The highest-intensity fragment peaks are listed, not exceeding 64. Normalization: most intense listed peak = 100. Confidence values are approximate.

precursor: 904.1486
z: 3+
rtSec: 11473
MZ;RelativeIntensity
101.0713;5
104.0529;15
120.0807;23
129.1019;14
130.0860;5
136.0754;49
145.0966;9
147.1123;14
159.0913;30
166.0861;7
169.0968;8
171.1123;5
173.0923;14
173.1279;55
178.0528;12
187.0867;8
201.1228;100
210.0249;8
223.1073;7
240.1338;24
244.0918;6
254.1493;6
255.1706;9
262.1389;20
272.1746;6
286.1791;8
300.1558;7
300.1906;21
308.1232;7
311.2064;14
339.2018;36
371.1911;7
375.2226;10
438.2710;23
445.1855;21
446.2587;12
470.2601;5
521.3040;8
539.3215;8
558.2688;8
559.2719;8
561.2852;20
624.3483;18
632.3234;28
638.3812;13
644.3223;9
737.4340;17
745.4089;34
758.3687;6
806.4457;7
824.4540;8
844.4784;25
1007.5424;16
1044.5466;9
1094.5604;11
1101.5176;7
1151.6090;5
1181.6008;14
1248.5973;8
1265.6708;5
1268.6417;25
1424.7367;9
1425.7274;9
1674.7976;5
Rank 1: SLVPAAVVWLSYGVSSSYVLADAIDK
Confidence in the match: confident, 98%
Alternatives: none in contention
Molecular formula: C126H196N28O38; Monoisotopic mass: 2709.4265 Da; Intensity explained: 70%; Bond coverage: 18 of 25; Source protein: Mitochondrial fission process protein 1 (Mtfp1, Q9CRB8); Position in protein: 34-59; Species: Mus musculus; Residues the ladder does not order: S1-L2, P4-A6, V8-L10, S11-Y12, G13-V14
Identified fragments: 147.1123: y_1; 262.1389: y_2; 375.2226: y_3; 446.2587: y_4; 561.2852: y_5; 632.3234: y_6; 745.4089: y_7; 844.4784: y_8; 1007.5424: y_9; 1094.5604: y_10; 1181.6008: y_11; 1268.6417: y_12; 1424.7367: y_14; 1674.7976: y_16; 201.1228: b_2; 300.1906: b_3; 539.3215: b_6; 638.3812: b_7; 129.1019: y_1-H2O; 130.0860: y_1-NH3; 521.3040: b_6-H2O; 173.1279: a_2; 169.0968: int PA; 171.1123: int AV; 240.1338: int PAA; 300.1558: int LAD; 308.1232: int SYG; 339.2018: int VPAA; 371.1911: int LADA; 438.2710: int PAAVV; 624.3483: int PAAVVW; 136.0754: Y immonium; 159.0913: W immonium

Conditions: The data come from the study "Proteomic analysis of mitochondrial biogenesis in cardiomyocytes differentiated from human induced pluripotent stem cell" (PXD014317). Species listed for the study: Homo sapiens and Mus musculus. The protease here was trypsin. The measurements were made on Q Exactive.